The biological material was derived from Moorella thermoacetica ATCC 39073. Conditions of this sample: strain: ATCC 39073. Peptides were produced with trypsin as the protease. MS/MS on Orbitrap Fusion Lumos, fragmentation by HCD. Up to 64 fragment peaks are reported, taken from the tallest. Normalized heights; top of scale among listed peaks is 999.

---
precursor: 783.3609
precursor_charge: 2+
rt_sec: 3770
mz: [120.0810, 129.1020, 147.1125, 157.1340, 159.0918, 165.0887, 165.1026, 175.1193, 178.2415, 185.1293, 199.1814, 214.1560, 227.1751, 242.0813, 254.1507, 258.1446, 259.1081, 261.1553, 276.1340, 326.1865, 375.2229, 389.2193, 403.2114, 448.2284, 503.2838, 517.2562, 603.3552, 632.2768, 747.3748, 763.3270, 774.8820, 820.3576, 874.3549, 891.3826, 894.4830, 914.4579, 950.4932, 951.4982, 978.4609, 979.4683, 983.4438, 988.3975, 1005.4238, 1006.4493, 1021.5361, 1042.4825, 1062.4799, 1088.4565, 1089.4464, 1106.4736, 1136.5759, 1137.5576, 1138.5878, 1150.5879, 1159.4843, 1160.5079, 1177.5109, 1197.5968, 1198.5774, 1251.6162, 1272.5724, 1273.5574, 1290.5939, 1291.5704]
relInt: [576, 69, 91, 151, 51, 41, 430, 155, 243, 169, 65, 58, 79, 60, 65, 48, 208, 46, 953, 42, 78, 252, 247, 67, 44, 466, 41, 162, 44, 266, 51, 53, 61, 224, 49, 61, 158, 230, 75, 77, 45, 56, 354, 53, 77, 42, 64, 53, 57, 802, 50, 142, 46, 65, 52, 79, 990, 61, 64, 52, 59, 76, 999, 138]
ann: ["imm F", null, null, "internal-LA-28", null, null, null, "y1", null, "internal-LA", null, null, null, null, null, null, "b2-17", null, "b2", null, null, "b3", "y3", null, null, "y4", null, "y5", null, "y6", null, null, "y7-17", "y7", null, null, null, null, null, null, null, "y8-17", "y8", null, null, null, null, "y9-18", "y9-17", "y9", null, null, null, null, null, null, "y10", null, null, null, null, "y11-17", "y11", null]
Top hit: FQLATNQMDNPMR (prob. 99%)
Calculated monoisotopic mass: 1564.7126 Da; Precursor mass error: -3.4 ppm; Share of listed intensity explained: 68%; Species: Moorella thermoacetica; Observed mass: 1564.707 Da; Order not fixed by the main ion series: F1-Q2, P11-M12